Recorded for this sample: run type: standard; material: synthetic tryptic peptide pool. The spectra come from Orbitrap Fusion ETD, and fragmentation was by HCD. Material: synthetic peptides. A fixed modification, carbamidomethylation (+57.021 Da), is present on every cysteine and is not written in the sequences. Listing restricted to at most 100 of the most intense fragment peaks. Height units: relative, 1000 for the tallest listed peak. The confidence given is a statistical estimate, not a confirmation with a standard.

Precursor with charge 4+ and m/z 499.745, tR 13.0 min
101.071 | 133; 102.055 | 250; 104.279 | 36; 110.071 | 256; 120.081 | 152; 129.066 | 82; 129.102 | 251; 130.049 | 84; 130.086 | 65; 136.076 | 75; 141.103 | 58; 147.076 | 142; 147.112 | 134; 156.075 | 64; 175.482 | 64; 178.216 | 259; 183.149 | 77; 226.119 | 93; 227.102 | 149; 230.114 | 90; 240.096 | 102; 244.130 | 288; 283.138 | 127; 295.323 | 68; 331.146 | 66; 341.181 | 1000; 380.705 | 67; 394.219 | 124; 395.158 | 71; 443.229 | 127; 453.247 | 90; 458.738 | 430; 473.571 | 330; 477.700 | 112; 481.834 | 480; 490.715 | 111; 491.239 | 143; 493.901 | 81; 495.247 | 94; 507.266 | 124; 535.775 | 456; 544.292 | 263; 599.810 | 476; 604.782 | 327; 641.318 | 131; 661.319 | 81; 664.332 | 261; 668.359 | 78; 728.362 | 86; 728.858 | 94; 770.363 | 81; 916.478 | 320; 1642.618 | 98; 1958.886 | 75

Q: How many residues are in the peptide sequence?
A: It contains 18 residues.

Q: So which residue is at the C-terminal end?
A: Q, that is, glutamine.

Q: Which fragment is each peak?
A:
147.076,y1
244.130,y2
341.181,y3
394.219,b7²⁺
916.478,b8
458.738,b8²⁺
507.266,b9²⁺
535.775,b10²⁺
599.810,b11²⁺
664.332,b12²⁺
443.229,b12³⁺
728.362,b13²⁺
129.066,y1-H2O
130.049,y1-NH3
226.119,y2-H2O
227.102,y2-NH3
495.247,p-H2O⁴⁺
283.138,PGQ internal
101.071,imm(Q)
102.055,imm(E)
110.071,imm(H)
728.858,b13²⁺ isotope

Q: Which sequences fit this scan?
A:
1. RHLATHAEPGQEQAEPPQ	99%

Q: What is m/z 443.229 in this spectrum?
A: It is b12³⁺ at m/z 443.229: the first 12 residues (RHLATHAEPGQE), charge 3+.

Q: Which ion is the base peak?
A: m/z 341.181 is y3: the last 3 residues (PPQ), charge 1+.

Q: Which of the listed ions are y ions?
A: y1, y2 and y3.

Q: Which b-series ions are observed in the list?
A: b7, b8, b9, b10, b11, b12 and b13.